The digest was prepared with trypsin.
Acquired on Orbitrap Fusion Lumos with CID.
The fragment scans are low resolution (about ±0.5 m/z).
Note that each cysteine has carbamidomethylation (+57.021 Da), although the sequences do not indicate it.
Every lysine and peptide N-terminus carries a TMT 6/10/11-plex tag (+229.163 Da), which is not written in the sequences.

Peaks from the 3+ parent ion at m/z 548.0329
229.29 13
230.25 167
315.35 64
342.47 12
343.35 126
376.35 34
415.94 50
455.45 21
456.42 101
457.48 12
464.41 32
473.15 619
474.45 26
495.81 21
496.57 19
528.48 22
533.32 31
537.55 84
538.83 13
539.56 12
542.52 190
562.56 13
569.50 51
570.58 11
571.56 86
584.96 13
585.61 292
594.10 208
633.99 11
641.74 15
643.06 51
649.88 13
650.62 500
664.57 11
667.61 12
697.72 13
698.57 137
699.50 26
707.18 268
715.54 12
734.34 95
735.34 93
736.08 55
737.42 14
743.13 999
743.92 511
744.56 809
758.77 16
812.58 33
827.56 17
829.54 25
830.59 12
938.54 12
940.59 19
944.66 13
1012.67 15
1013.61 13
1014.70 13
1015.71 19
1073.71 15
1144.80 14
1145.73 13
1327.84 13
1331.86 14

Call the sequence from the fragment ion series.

The 3+ precursor at m/z 548.0329 corresponds to a neutral mass of 1641.077 Da.

The y ladder begins at 19.018 (water plus a proton) and is read from the C-terminus:
y1 376.35: +357.33 = K(+229.16)
y(n) 944.66: +568.31 = a gap (residues unknown)
y(n) 1073.71: +129.05 = E
What remains between the final y ion and the whole peptide (MH+)? 568.37 = a gap (residues unknown)

b ladder as read from the N-terminus, with a proton (1.007) as the base:
b1 343.35: +342.34 = L/I with the terminal +229.16
b2 456.42: +113.07 = L/I
b3 569.50: +113.08 = L/I
b4 698.57: +129.07 = E
b5 812.58: +114.01 = N
Delta (MH+ - H2O - last b): 811.49 = a gap (residues unknown)

Given the precursor mass, the b ion at 812.58 and the y ion at 376.35 break bonds that are 454.16 apart: a gap consistent with K(+229.16) + P

That gives LLLEN<454.16>K; these steps do not settle the rest. Leu and Ile weigh the same, so both are written L.

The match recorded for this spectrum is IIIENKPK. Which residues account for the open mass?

K[+229.1629]P accounts for the 454.16 gap (calc. 454.311).
Calculated mass 1641.080 Da; observed 1641.077 Da.

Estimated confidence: 99%
Peak annotations:
mz,ion
376.35,y1
415.94,y3²⁺
944.66,y4
473.15,y4²⁺
1073.71,y5
537.55,y5²⁺
594.10,y6²⁺
650.62,y7²⁺
343.35,b1
456.42,b2
569.50,b3
698.57,b4
812.58,b5
585.61,b6²⁺
455.45,y2-H2O
528.48,y5-H2O²⁺
315.35,a1
542.52,precursor-H2O³⁺
457.48,b2 iso1
570.58,b3 iso1
699.50,b4 iso1